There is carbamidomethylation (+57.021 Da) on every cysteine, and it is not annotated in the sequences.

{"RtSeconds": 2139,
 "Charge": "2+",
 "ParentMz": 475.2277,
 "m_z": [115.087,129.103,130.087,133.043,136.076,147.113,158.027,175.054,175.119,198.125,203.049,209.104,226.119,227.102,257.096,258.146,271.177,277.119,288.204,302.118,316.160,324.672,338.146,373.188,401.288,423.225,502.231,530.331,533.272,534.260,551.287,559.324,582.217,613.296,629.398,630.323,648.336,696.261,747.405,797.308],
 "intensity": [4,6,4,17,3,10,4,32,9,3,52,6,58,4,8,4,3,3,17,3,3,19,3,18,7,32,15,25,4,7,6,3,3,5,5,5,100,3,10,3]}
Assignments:
147.113 → y_1 +K
423.225 → y_3 +FE
551.287 → y_4 +Q
648.336 → y_5 +P
324.672 → y_5++
747.405 → y_6 +V
203.049 → b_1 +[Acetyl]-C
302.118 → b_2 +V
129.103 → y_1-H2O
130.087 → y_1-NH3
258.146 → y_2-H2O
533.272 → y_4-H2O
534.260 → y_4-NH3
630.323 → y_5-H2O
316.160 → y_5-NH3++
175.054 → a_1
198.125 → int. PQ-CO
226.119 → int. PQ
277.119 → int. FE
373.188 → int. PQF
502.231 → int. PQFE
133.043 → C(cam) immonium
Proposed sequence: [Acetyl]-CVPQFEK (near certain, 99%)
Modifications: acetylation on the N-terminus
Chemical formula: C42H64N10O13S
Explained intensity: 78%
From protein: Tetraspanin-5 (TSPAN5, P62079)
Protein positions: 221-227
Organism: Homo sapiens
Precursor neutral mass: 948.441 Da
Order not fixed by the main ion series: F5-E6

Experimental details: Species of origin: Homo sapiens. Fragmented by HCD.